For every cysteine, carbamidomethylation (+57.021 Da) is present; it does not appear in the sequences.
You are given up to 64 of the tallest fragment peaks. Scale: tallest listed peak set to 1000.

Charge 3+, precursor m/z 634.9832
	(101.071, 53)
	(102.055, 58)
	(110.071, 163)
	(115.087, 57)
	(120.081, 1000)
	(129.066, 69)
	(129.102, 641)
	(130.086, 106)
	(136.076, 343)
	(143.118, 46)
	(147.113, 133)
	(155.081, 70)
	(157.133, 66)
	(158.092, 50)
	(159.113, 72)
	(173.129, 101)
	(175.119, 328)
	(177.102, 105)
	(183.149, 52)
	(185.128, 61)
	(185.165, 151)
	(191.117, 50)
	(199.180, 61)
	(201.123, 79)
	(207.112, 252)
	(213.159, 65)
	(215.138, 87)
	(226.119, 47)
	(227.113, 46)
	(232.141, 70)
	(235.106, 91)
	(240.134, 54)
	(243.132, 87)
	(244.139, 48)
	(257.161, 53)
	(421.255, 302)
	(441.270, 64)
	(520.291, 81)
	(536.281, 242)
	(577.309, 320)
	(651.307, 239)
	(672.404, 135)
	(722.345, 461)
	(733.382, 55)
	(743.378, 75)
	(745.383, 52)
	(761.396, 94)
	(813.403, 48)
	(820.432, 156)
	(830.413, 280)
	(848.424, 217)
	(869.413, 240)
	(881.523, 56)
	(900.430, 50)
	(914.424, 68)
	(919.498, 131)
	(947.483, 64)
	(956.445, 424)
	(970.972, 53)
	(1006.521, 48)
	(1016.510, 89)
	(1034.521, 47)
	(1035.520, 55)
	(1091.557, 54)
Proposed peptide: SRLYGPSSVSFADDFVR
Confidence: 99%
Elemental formula: C85H127N23O27; Error: +0.3 ppm; Explained intensity: 64%; Bond coverage: 12 of 16; Source protein: Serpin H1 (SERPINH1, P50454); Position in protein: 132-148; Precursor neutral mass: 1901.928 Da
Annotated peaks: 120.081 = immonium F, 722.345 = y6, 956.445 = y8, 136.076 = immonium Y, 175.119 = y1, 577.309 = b5, 421.255 = y3, 830.413 = y15^2, 207.112 = int SF-28, 536.281 = y4, 869.413 = y7, 651.307 = y5, 848.424 = b8, 820.432 = a8, 919.498 = a9, 761.396 = b7, 235.106 = int SF, 1016.510 = b10-18, 520.291 = b4, 743.378 = b7-18, 155.081 = int GP, 947.483 = b9, 1035.520 = b10 iso1, 257.161 = y2-17, 158.092 = y1-17, 244.139 = b2, 1034.521 = b10, 227.113 = b2-17

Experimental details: Taxon: Homo sapiens. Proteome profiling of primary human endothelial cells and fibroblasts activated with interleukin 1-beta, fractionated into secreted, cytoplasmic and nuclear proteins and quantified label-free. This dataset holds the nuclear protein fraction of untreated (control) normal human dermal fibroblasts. Sample conditions: material: primary fibroblasts; treatment: untreated control; extract: nuclear protein fraction; method: LC-MS/MS Q Exactive, data-dependent, label-free. The fragments were produced by HCD.